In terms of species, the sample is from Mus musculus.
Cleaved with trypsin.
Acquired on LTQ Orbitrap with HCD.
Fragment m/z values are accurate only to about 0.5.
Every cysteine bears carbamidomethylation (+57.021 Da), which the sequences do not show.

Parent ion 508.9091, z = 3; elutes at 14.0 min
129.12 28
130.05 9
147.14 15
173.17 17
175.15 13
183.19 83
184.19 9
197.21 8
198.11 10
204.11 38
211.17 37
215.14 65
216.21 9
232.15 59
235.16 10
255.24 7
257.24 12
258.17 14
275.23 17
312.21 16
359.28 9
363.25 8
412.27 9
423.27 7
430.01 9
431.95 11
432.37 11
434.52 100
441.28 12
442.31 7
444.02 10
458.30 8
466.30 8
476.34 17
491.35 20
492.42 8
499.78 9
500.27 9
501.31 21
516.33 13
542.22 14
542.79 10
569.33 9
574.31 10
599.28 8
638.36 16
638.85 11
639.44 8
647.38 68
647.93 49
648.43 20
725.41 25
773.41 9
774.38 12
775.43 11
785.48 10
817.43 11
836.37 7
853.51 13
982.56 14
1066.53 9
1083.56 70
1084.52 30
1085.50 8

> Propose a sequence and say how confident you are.
ACPITEQSEPHQK - confident, 99%

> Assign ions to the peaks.
129.12  y1-18
147.14  y1
204.11  a2
232.15  b2
255.24  y4^2
257.24  y2-18
258.17  y2-17
275.23  y2
363.25  y6^2
412.27  y3
442.31  b4
491.35  y4-18
492.42  y4-18 M+1
499.78  b9-18^2
542.22  y9^2
599.28  y10^2
638.36  y5
647.38  y11^2
725.41  y6
836.37  y7-17
853.51  y7
982.56  y8
1066.53  y9-17
1083.56  y9
1084.52  y9 M+1

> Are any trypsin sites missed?
None were missed.

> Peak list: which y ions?
y1, y2, y3, y4, y5, y6, y7, y8, y9, y10 and y11.

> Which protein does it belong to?
Zinc finger protein 106 (Zfp106, R4GML0), residues 449 to 461.